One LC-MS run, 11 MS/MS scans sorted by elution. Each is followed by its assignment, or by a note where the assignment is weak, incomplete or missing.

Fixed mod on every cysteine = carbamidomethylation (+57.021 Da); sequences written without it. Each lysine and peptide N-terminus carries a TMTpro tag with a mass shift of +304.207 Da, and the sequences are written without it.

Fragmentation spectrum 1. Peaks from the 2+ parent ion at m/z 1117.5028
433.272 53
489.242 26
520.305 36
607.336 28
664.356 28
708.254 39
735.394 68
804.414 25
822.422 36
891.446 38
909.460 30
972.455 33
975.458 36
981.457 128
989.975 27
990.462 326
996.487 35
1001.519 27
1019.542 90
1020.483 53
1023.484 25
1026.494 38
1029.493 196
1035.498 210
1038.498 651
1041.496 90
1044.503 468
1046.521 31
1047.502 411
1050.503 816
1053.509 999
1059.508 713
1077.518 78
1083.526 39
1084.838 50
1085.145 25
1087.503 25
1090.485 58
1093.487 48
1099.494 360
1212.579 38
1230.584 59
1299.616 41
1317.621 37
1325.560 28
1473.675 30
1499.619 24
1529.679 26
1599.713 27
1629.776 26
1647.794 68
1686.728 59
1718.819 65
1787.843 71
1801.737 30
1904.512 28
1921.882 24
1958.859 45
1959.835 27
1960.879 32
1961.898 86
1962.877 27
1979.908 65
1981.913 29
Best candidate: QSSGASSSSFSSSRASSS(+79.97)R
Estimated confidence: 0.50
Other contenders: QSSGASSSSFSSSRAS(+79.97)SSR, 0.30; QSSGASSSSFSSSRASS(+79.97)SR, 0.20
Same sequence; the site is what is uncertain.
Organism: Mus musculus
Ions assigned (best match):
433.272 53 b_1
489.242 26 y_5-98
520.305 36 b_2
607.336 28 b_3
664.356 28 b_4
708.254 39 unknown
735.394 68 b_5
804.414 25 b_6-18
822.422 36 b_6
891.446 38 b_7-18
909.460 30 b_7
972.455 33 unknown
975.458 36 unknown
981.457 128 b_18-98(2+)
989.975 27 unknown
990.462 326 unknown
996.487 35 b_8
1001.519 27 unknown
1019.542 90 unknown
1020.483 53 unknown
1023.484 25 unknown
1026.494 38 unknown
1029.493 196 unknown
1035.498 210 unknown
1038.498 651 unknown
1041.496 90 unknown
1044.503 468 unknown
1046.521 31 unknown
1047.502 411 unknown
1050.503 816 unknown
1053.509 999 y_10-98
1059.508 713 unknown
1077.518 78 unknown
1083.526 39 b_9
1084.838 50 unknown
1085.145 25 unknown
1087.503 25 unknown
1090.485 58 unknown
1093.487 48 unknown
1099.494 360 unknown
1212.579 38 b_10-18
1230.584 59 b_10
1299.616 41 b_11-18
1317.621 37 b_11
1325.560 28 y_12
1473.675 30 b_13-18
1499.619 24 y_14
1529.679 26 y_16-98
1599.713 27 unknown
1629.776 26 b_14-18
1647.794 68 b_14
1686.728 59 unknown
1718.819 65 b_15
1787.843 71 b_16-18
1801.737 30 y_18
1904.512 28 unknown
1921.882 24 unknown
1958.859 45 unknown
1959.835 27 unknown
1960.879 32 unknown
1961.898 86 b_18-98
1962.877 27 unknown
1979.908 65 unknown
1981.913 29 unknown

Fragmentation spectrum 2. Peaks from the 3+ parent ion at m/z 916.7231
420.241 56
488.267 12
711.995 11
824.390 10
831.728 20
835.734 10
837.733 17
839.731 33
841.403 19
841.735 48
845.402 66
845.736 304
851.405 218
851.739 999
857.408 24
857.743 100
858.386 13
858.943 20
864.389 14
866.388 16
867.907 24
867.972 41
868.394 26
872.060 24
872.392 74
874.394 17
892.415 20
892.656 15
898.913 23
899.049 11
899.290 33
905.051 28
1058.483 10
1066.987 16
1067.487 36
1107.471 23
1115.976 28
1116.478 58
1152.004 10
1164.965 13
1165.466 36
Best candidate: none found

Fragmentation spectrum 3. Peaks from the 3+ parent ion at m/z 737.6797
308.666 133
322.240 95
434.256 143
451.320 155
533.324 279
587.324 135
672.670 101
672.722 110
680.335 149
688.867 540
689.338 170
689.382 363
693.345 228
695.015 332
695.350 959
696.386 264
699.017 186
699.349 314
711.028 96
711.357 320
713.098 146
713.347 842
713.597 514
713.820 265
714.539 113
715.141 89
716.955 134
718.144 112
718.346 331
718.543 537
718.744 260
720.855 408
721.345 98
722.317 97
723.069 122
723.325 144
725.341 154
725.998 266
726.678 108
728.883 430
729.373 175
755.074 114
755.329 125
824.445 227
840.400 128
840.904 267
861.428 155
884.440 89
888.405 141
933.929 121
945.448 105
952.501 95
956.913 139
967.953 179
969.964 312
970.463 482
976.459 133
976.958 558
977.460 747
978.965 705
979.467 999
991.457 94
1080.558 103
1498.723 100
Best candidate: EVYQQQQYGS(+79.97)GGRGNR
Estimated confidence: 0.90
Formula: C83[13C]7H141N28[15N]2O33P | Organism: Mus musculus
Ions assigned:
308.666 133 y_6(2+)
322.240 95 unknown
434.256 143 b_1
451.320 155 unknown
533.324 279 b_2
587.324 135 unknown
672.670 101 unknown
672.722 110 unknown
680.335 149 unknown
688.867 540 unknown
689.338 170 unknown
689.382 363 unknown
693.345 228 unknown
695.015 332 unknown
695.350 959 unknown
696.386 264 b_3
699.017 186 unknown
699.349 314 unknown
711.028 96 unknown
711.357 320 unknown
713.098 146 unknown
713.347 842 unknown
713.597 514 unknown
713.820 265 unknown
714.539 113 unknown
715.141 89 unknown
716.955 134 unknown
718.144 112 unknown
718.346 331 unknown
718.543 537 unknown
718.744 260 unknown
720.855 408 unknown
721.345 98 unknown
722.317 97 unknown
723.069 122 unknown
723.325 144 unknown
725.341 154 unknown
725.998 266 unknown
726.678 108 unknown
728.883 430 unknown
729.373 175 unknown
755.074 114 unknown
755.329 125 unknown
824.445 227 b_4
840.400 128 y_15-98(2+)
840.904 267 unknown
861.428 155 unknown
884.440 89 b_13-98(2+)
888.405 141 unknown
933.929 121 unknown
945.448 105 unknown
952.501 95 b_5
956.913 139 unknown
967.953 179 unknown
969.964 312 b_15-98(2+)
970.463 482 b_15-98(2+)+i
976.459 133 unknown
976.958 558 unknown
977.460 747 unknown
978.965 705 unknown
979.467 999 unknown
991.457 94 unknown
1080.558 103 b_6
1498.723 100 unknown

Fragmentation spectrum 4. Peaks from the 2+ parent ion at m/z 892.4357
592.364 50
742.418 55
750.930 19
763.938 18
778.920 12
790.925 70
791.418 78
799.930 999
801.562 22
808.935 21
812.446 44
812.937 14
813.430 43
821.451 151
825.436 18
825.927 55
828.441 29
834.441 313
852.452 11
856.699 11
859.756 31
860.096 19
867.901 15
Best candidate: RLIRGPGENGEDS(+79.97)
Estimated confidence: 0.90
Formula: C64[13C]7H120N21[15N]2O28P | Organism: Mus musculus
Ions assigned:
592.364 50 b_8(2+)
742.418 55 b_11(2+)
750.930 19 unknown
763.938 18 unknown
778.920 12 unknown
790.925 70 b_12-18(2+)
791.418 78 b_12-17(2+)
799.930 999 b_12(2+)
801.562 22 unknown
808.935 21 unknown
812.446 44 unknown
812.937 14 unknown
813.430 43 unknown
821.451 151 unknown
825.436 18 unknown
825.927 55 unknown
828.441 29 unknown
834.441 313 unknown
852.452 11 unknown
856.699 11 unknown
859.756 31 unknown
860.096 19 unknown
867.901 15 unknown

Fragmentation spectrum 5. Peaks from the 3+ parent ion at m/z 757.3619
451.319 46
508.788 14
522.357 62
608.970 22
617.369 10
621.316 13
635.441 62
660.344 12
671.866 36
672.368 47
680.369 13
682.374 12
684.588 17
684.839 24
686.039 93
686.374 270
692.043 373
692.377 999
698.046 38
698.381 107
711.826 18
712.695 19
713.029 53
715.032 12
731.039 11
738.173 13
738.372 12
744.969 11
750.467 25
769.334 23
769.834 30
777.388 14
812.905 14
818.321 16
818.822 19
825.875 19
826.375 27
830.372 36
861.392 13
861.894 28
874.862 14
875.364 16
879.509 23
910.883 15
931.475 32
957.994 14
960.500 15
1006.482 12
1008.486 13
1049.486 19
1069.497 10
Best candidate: RS(+79.97)SDGS(+79.97)LSHEDLAK
Estimated confidence: 0.35
Other contenders: RSS(+79.97)DGS(+79.97)LSHEDLAK, 0.25; RS(+79.97)SDGSLS(+79.97)HEDLAK, 0.20; RSS(+79.97)DGSLS(+79.97)HEDLAK, 0.10
Same sequence; the site is what is uncertain.
Organism: Mus musculus
Ions assigned (best match):
451.319 46 y_1
508.788 14 y_6(2+)
522.357 62 y_2
608.970 22 unknown
617.369 10 b_3-98
621.316 13 unknown
635.441 62 y_3
660.344 12 unknown
671.866 36 y_10-98(2+)
672.368 47 y_10-98(2+)+i
680.369 13 unknown
682.374 12 unknown
684.588 17 unknown
684.839 24 unknown
686.039 93 unknown
686.374 270 unknown
692.043 373 unknown
692.377 999 unknown
698.046 38 unknown
698.381 107 unknown
711.826 18 b_10-98(2+)
712.695 19 unknown
713.029 53 unknown
715.032 12 unknown
731.039 11 unknown
738.173 13 unknown
738.372 12 unknown
744.969 11 unknown
750.467 25 y_4
769.334 23 b_11-98(2+)
769.834 30 b_11-98(2+)+i
777.388 14 unknown
812.905 14 unknown
818.321 16 b_11(2+)
818.822 19 b_11(2+)+i
825.875 19 b_12-98(2+)
826.375 27 b_12-98(2+)+i
830.372 36 b_4
861.392 13 b_13-98(2+)
861.894 28 unknown
874.862 14 b_12(2+)
875.364 16 b_12(2+)+i
879.509 23 y_5
910.883 15 unknown
931.475 32 unknown
957.994 14 unknown
960.500 15 unknown
1006.482 12 unknown
1008.486 13 unknown
1049.486 19 unknown
1069.497 10 b_7-98

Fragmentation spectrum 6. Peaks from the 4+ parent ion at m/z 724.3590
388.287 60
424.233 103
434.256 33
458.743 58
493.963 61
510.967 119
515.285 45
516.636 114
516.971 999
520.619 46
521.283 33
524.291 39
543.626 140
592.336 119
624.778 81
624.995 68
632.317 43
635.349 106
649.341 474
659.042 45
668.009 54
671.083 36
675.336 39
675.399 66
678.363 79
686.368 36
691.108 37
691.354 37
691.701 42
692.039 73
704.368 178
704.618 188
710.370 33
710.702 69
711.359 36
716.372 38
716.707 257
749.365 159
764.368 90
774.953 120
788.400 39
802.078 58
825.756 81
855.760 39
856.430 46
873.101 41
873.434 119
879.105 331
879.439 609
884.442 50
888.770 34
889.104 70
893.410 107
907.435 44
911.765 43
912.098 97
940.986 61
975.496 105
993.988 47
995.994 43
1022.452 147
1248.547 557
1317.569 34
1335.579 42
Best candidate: ERQES(+79.97)LKSPEEEDQQAFR
Estimated confidence: 0.95
Formula: C107[13C]14H195N30[15N]4O45P | Organism: Mus musculus
Ions assigned:
388.287 60 unknown
424.233 103 b_4(2+)
434.256 33 b_1
458.743 58 b_5-98(2+)
493.963 61 unknown
510.967 119 unknown
515.285 45 b_6-98(2+)
516.636 114 unknown
516.971 999 unknown
520.619 46 b_7(3+)
521.283 33 y_4
524.291 39 unknown
543.626 140 unknown
592.336 119 unknown
624.778 81 y_10(2+)
624.995 68 b_10(3+)
632.317 43 y_5-17
635.349 106 unknown
649.341 474 y_5
659.042 45 unknown
668.009 54 b_11(3+)
671.083 36 unknown
675.336 39 unknown
675.399 66 unknown
678.363 79 unknown
686.368 36 unknown
691.108 37 unknown
691.354 37 unknown
691.701 42 unknown
692.039 73 unknown
704.368 178 unknown
704.618 188 unknown
710.370 33 unknown
710.702 69 unknown
711.359 36 unknown
716.372 38 unknown
716.707 257 unknown
749.365 159 b_13(3+)
764.368 90 y_6
774.953 120 b_8-98(2+)
788.400 39 unknown
802.078 58 unknown
825.756 81 unknown
855.760 39 unknown
856.430 46 unknown
873.101 41 unknown
873.434 119 unknown
879.105 331 unknown
879.439 609 unknown
884.442 50 y_12(2+)
888.770 34 unknown
889.104 70 unknown
893.410 107 y_7
907.435 44 b_17(3+)
911.765 43 unknown
912.098 97 unknown
940.986 61 y_13(2+)
975.496 105 y_14-98(2+)
993.988 47 unknown
995.994 43 unknown
1022.452 147 y_8
1248.547 557 y_10
1317.569 34 y_11-18
1335.579 42 y_11

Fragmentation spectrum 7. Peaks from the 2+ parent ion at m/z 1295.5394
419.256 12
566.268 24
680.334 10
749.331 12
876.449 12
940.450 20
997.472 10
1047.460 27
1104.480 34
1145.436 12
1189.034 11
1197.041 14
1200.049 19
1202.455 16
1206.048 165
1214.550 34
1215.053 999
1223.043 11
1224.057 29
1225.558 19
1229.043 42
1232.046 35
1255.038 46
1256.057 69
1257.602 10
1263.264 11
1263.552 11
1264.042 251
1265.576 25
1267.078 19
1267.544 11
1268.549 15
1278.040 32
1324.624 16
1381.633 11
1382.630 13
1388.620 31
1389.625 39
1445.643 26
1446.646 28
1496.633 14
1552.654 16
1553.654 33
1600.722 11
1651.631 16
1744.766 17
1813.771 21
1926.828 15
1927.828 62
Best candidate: NM(+15.99)GGPYGGGNYGPGGSGGS(+79.97)GGYGGR
Estimated confidence: 0.70
Other contenders: NM(+15.99)GGPYGGGNYGPGGS(+79.97)GGSGGYGGR, 0.20
Same sequence; the site is what is uncertain.
Organism: Mus musculus
Ions assigned (best match):
419.256 12 b_1
566.268 24 y_6
680.334 10 b_4
749.331 12 y_9-98
876.449 12 b_6-64
940.450 20 b_6
997.472 10 b_7
1047.460 27 y_13-98
1104.480 34 y_14-98
1145.436 12 y_13
1189.034 11 unknown
1197.041 14 unknown
1200.049 19 unknown
1202.455 16 y_14
1206.048 165 unknown
1214.550 34 unknown
1215.053 999 unknown
1223.043 11 unknown
1224.057 29 unknown
1225.558 19 b_10
1229.043 42 unknown
1232.046 35 unknown
1255.038 46 unknown
1256.057 69 unknown
1257.602 10 unknown
1263.264 11 unknown
1263.552 11 unknown
1264.042 251 unknown
1265.576 25 unknown
1267.078 19 unknown
1267.544 11 y_15-98
1268.549 15 y_15-98+i
1278.040 32 unknown
1324.624 16 b_11-64
1381.633 11 unknown
1382.630 13 unknown
1388.620 31 b_11
1389.625 39 b_11+i
1445.643 26 b_12
1446.646 28 b_12+i
1496.633 14 unknown
1552.654 16 y_19-98
1553.654 33 unknown
1600.722 11 unknown
1651.631 16 unknown
1744.766 17 unknown
1813.771 21 unknown
1926.828 15 b_19-98
1927.828 62 unknown

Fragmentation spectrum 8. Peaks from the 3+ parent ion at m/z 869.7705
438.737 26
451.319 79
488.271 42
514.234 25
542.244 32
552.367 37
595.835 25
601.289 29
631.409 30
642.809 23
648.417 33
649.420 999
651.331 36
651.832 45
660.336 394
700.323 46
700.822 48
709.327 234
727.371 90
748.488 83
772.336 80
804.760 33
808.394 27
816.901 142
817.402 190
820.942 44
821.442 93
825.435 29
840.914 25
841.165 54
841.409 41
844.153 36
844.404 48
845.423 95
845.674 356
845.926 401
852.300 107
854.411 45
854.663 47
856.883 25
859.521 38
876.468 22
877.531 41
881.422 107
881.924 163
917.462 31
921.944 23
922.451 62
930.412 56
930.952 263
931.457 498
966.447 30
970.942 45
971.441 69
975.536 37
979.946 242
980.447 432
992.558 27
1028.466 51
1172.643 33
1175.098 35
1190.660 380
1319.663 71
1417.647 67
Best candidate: SRCVS(+79.97)VQTDPTDEVPTK
Estimated confidence: 0.85
Other contenders: S(+79.97)RCVSVQTDPTDEVPTK, 0.10
Same sequence; the site is what is uncertain.
Formula: C94[13C]14H182N25[15N]4O40PS | Organism: Mus musculus
Ions assigned (best match):
438.737 26 b_5-98(2+)
451.319 79 y_1
488.271 42 b_6-98(2+)
514.234 25 unknown
542.244 32 internal PTDEV
552.367 37 y_2
595.835 25 y_8(2+)
601.289 29 b_7(2+)
631.409 30 y_3-18
642.809 23 b_8-18(2+)
648.417 33 unknown
649.420 999 y_3
651.331 36 unknown
651.832 45 unknown
660.336 394 b_9-98(2+)
700.323 46 b_9-18(2+)
700.822 48 b_9-18(2+)+i
709.327 234 b_9(2+)
727.371 90 unknown
748.488 83 y_4
772.336 80 unknown
804.760 33 unknown
808.394 27 unknown
816.901 142 b_12-98(2+)
817.402 190 b_12-98(2+)+i
820.942 44 unknown
821.442 93 unknown
825.435 29 unknown
840.914 25 unknown
841.165 54 unknown
841.409 41 unknown
844.153 36 unknown
844.404 48 unknown
845.423 95 unknown
845.674 356 unknown
845.926 401 unknown
852.300 107 unknown
854.411 45 unknown
854.663 47 unknown
856.883 25 b_12-18(2+)
859.521 38 y_5-18
876.468 22 b_5-98
877.531 41 y_5
881.422 107 b_13-98(2+)
881.924 163 b_13-98(2+)+i
917.462 31 unknown
921.944 23 unknown
922.451 62 unknown
930.412 56 b_13(2+)
930.952 263 b_14-98(2+)
931.457 498 b_14-98(2+)+i
966.447 30 unknown
970.942 45 b_14-18(2+)
971.441 69 b_14-17(2+)
975.536 37 b_6-98
979.946 242 b_14(2+)
980.447 432 b_14(2+)+i
992.558 27 y_6
1028.466 51 b_15(2+)
1172.643 33 y_8-18
1175.098 35 unknown
1190.660 380 y_8
1319.663 71 b_9-98
1417.647 67 b_9

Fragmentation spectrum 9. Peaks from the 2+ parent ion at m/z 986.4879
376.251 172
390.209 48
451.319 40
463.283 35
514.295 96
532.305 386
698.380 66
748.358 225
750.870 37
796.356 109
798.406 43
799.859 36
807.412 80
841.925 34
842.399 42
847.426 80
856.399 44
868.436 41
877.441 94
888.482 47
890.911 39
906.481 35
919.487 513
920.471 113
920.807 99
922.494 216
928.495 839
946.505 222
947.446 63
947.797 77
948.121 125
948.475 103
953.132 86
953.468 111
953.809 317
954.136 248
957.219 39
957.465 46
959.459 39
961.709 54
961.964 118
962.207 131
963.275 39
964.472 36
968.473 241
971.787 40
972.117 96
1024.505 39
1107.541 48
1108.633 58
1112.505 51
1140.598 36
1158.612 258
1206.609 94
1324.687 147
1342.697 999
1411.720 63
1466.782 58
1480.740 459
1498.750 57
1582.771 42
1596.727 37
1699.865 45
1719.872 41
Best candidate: ASS(+79.97)PSPLTVGTAESQR
Estimated confidence: 0.98
Formula: C73[13C]7H136N21[15N]2O32P | Organism: Mus musculus
Ions assigned:
376.251 172 b_1
390.209 48 y_3
451.319 40 unknown
463.283 35 b_2
514.295 96 unknown
532.305 386 b_3-98
698.380 66 unknown
748.358 225 y_7
750.870 37 unknown
796.356 109 b_5-18
798.406 43 unknown
799.859 36 unknown
807.412 80 unknown
841.925 34 unknown
842.399 42 unknown
847.426 80 y_8
856.399 44 unknown
868.436 41 unknown
877.441 94 unknown
888.482 47 unknown
890.911 39 unknown
906.481 35 unknown
919.487 513 unknown
920.471 113 unknown
920.807 99 unknown
922.494 216 unknown
928.495 839 unknown
946.505 222 unknown
947.446 63 unknown
947.797 77 unknown
948.121 125 unknown
948.475 103 y_9
953.132 86 unknown
953.468 111 unknown
953.809 317 unknown
954.136 248 unknown
957.219 39 unknown
957.465 46 unknown
959.459 39 unknown
961.709 54 unknown
961.964 118 unknown
962.207 131 unknown
963.275 39 unknown
964.472 36 unknown
968.473 241 unknown
971.787 40 unknown
972.117 96 unknown
1024.505 39 b_7
1107.541 48 b_8-18
1108.633 58 unknown
1112.505 51 unknown
1140.598 36 y_11-18
1158.612 258 y_11
1206.609 94 b_9-18
1324.687 147 y_13-18
1342.697 999 y_13
1411.720 63 y_14-98
1466.782 58 unknown
1480.740 459 unknown
1498.750 57 y_15-98
1582.771 42 b_13
1596.727 37 y_15
1699.865 45 unknown
1719.872 41 unknown

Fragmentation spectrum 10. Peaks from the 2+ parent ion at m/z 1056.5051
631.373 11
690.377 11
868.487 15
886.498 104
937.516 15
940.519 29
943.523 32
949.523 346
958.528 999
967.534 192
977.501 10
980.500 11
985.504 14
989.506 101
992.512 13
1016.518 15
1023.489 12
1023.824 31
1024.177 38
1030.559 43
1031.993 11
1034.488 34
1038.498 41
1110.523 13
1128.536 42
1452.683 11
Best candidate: GSLS(+79.97)RSSS(+79.97)PVTELTAR
Estimated confidence: 0.45
Other contenders: GSLSRSS(+79.97)S(+79.97)PVTELTAR, 0.15; GSLSRS(+79.97)SS(+79.97)PVTELTAR, 0.15; GS(+79.97)LSRSSS(+79.97)PVTELTAR, 0.05
Same sequence; the site is what is uncertain.
Ions assigned (best match):
631.373 11 b_4-98
690.377 11 y_6
868.487 15 y_8-18
886.498 104 y_8
937.516 15 unknown
940.519 29 unknown
943.523 32 unknown
949.523 346 unknown
958.528 999 unknown
967.534 192 unknown
977.501 10 unknown
980.500 11 unknown
985.504 14 unknown
989.506 101 unknown
992.512 13 unknown
1016.518 15 unknown
1023.489 12 unknown
1023.824 31 unknown
1024.177 38 unknown
1030.559 43 unknown
1031.993 11 unknown
1034.488 34 unknown
1038.498 41 unknown
1110.523 13 unknown
1128.536 42 b_8-98
1452.683 11 y_13-98

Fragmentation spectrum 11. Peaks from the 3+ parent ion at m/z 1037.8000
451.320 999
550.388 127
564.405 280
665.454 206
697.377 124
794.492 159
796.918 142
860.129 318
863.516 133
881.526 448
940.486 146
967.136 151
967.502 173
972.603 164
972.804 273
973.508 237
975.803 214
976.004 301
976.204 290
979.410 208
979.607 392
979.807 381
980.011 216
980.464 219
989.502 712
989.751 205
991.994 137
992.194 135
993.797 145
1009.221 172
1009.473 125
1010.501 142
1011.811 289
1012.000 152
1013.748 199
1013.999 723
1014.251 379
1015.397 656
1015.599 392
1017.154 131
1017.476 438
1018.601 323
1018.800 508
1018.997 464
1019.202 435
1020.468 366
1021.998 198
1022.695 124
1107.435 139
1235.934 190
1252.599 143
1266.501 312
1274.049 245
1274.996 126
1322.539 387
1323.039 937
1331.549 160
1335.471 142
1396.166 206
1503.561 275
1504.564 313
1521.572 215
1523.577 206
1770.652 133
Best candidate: SES(+79.97)QCDEDSVTM(+15.99)SSSSLSETLK
Estimated confidence: 0.65
Other contenders: S(+79.97)ESQCDEDSVTM(+15.99)SSSSLSETLK, 0.20
Same sequence; the site is what is uncertain.
Organism: Mus musculus
Ions assigned (best match):
451.320 999 y_1
550.388 127 unknown
564.405 280 y_2
665.454 206 y_3
697.377 124 unknown
794.492 159 y_4
796.918 142 unknown
860.129 318 unknown
863.516 133 y_5-18
881.526 448 y_5
940.486 146 unknown
967.136 151 unknown
967.502 173 unknown
972.603 164 unknown
972.804 273 unknown
973.508 237 unknown
975.803 214 unknown
976.004 301 unknown
976.204 290 unknown
979.410 208 unknown
979.607 392 unknown
979.807 381 unknown
980.011 216 unknown
980.464 219 unknown
989.502 712 unknown
989.751 205 unknown
991.994 137 unknown
992.194 135 unknown
993.797 145 unknown
1009.221 172 unknown
1009.473 125 unknown
1010.501 142 unknown
1011.811 289 unknown
1012.000 152 unknown
1013.748 199 unknown
1013.999 723 unknown
1014.251 379 unknown
1015.397 656 unknown
1015.599 392 unknown
1017.154 131 unknown
1017.476 438 unknown
1018.601 323 unknown
1018.800 508 unknown
1018.997 464 unknown
1019.202 435 unknown
1020.468 366 unknown
1021.998 198 unknown
1022.695 124 unknown
1107.435 139 unknown
1235.934 190 unknown
1252.599 143 unknown
1266.501 312 unknown
1274.049 245 unknown
1274.996 126 unknown
1322.539 387 unknown
1323.039 937 unknown
1331.549 160 unknown
1335.471 142 b_8
1396.166 206 unknown
1503.561 275 b_10-18
1504.564 313 b_10-18+i
1521.572 215 b_10
1523.577 206 unknown
1770.652 133 unknown

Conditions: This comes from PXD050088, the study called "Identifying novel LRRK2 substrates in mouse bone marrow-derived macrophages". The biological source of the sample is Mus musculus. Conditions of this sample: material: bone marrow-derived macrophages. Proteolytic enzyme: trypsin. Instrument: Orbitrap Eclipse (fragmentation by CID).